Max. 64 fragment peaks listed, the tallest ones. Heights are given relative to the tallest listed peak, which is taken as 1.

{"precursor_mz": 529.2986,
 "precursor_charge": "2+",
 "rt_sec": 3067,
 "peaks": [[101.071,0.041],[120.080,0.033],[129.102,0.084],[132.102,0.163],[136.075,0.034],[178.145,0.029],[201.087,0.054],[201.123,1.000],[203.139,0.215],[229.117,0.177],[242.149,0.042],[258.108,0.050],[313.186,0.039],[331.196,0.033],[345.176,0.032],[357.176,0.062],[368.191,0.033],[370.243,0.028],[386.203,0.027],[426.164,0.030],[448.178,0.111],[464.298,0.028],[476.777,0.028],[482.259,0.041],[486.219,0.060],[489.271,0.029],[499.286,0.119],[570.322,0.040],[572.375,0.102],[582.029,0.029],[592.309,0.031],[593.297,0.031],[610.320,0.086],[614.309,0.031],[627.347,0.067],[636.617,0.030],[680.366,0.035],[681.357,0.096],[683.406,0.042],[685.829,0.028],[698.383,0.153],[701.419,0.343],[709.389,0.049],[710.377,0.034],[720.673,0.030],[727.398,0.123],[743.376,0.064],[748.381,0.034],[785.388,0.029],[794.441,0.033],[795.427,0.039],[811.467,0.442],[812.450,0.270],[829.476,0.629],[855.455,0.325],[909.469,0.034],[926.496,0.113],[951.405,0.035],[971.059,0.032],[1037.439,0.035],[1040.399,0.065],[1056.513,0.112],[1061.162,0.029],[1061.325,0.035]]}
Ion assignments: 132.102 is y1 | 203.139 is y2 | 331.196 is y3 | 572.375 is y5 | 701.419 is y6 | 829.476 is y7 | 229.117 is b2 | 357.176 is b3 | 486.219 is b4 | 614.309 is b5 | 727.398 is b6 | 855.455 is b7 | 926.496 is b8 | 313.186 is y3-H2O | 683.406 is y6-H2O | 811.467 is y7-H2O | 812.450 is y7-NH3 | 709.389 is b6-H2O | 710.377 is b6-NH3 | 909.469 is b8-NH3 | 201.123 is a2 | 242.149 is int IQ | 258.108 is int QE | 368.191 is int QEK-H2O | 370.243 is int KIQ | 386.203 is int QEK | 499.286 is int IQEK | 101.071 is Q immonium
Top hit: DIQEKIQAL [0.99]
Chemical formula: C46H80N12O16; Mass error: +1.1 ppm; Observed mass: 1056.583 Da; Residues whose order the peaks leave open: D1-I2

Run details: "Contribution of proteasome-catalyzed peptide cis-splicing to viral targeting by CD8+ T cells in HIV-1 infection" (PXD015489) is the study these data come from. Organism of origin: Homo sapiens. The sample: strain: C8166; material: T cell line cells; treatment: HIV-1 IIIB infection; extract: HLA class I-bound peptides (W6/32 immunoprecipitation). The peptides were not produced by a protease digestion step. What were the spectra measured on? Orbitrap Fusion Lumos.